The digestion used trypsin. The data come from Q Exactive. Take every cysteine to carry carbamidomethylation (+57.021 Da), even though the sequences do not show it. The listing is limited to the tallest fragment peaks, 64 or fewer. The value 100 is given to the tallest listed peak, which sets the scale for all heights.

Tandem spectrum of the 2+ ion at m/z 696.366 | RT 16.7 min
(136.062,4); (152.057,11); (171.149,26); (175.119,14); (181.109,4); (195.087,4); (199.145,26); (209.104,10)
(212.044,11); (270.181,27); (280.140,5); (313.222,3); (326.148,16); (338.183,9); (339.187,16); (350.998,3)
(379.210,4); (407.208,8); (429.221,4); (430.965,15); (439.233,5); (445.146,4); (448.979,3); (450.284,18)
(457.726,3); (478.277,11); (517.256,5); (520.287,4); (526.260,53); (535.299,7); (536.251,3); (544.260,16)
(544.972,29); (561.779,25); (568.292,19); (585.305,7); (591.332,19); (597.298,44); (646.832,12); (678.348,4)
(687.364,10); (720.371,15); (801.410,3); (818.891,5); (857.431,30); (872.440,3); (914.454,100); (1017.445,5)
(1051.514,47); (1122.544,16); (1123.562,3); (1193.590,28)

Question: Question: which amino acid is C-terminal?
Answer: Arginine, symbol R.

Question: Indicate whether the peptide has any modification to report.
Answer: Negative.

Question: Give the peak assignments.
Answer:
  171.149 a_2
  175.119 y_1
  181.109 AH-CO internal
  195.087 HG internal
  199.145 b_2
  209.104 AH internal
  270.181 b_3
  280.140 AAH internal
  379.210 VAAH internal
  407.208 y_3
  429.221 y_7++
  450.284 a_5
  457.726 y_8++
  478.277 b_5
  517.256 y_9-H2O++
  520.287 y_4
  526.260 y_9++
  535.299 b_6
  561.779 y_10++
  591.332 y_5
  597.298 y_11++
  646.832 y_12++
  687.364 prec-H2O++
  720.371 y_6
  801.410 b_8
  857.431 y_7
  872.440 b_9
  914.454 y_8
  1051.514 y_9
  1122.544 y_10
  1193.590 y_11

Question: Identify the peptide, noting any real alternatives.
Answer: VVAAHGHEAIMTR
Assignment confidence: 0.99